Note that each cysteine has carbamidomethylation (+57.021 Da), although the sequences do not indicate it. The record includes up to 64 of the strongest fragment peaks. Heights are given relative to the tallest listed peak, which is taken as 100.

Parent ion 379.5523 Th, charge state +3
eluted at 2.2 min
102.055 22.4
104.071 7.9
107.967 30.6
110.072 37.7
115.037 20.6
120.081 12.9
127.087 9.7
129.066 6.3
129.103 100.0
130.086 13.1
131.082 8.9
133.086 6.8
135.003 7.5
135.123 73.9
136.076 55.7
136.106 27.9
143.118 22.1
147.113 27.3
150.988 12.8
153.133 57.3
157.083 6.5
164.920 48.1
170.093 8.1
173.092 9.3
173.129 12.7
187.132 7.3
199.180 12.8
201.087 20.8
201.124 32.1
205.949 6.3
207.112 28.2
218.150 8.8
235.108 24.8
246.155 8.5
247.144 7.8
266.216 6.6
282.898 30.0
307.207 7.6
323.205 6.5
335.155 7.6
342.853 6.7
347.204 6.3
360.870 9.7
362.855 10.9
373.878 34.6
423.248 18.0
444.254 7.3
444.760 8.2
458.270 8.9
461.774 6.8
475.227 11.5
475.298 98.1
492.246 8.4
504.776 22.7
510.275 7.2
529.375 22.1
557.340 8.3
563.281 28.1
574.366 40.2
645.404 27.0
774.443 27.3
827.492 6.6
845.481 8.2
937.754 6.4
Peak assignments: 147.113 y1; 218.150 y2; 475.298 y4; 574.366 y5; 645.404 y6; 323.205 y6(2+); 774.443 y7; 845.481 y8; 423.248 y8(2+); 504.776 y9(2+); 492.246 b4; 563.281 b5; 129.103 y1-18; 130.086 y1-17; 201.124 y2-17; 458.270 y4-17; 557.340 y5-17; 373.878 prec-17(3+); 102.055 E immonium; 136.076 Y immonium
Suggested sequence: KYAEAVTRAK
Match probability: 99%
Modified residues: none; Molecular formula: C50H85N15O15; Precursor error: +0.1 ppm; Explained intensity: 46%; Cleavages seen: 8 of 9; Protein match: Phosphoglycerate kinase 1 (PGK1, P00558); Location: 323-332; Species: Homo sapiens; Precursor neutral mass: 1135.635 Da; Stretches of unproven order: T7-R8

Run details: Source species: Homo sapiens. The proteins were cleaved with trypsin. Ion dissociation was performed by HCD.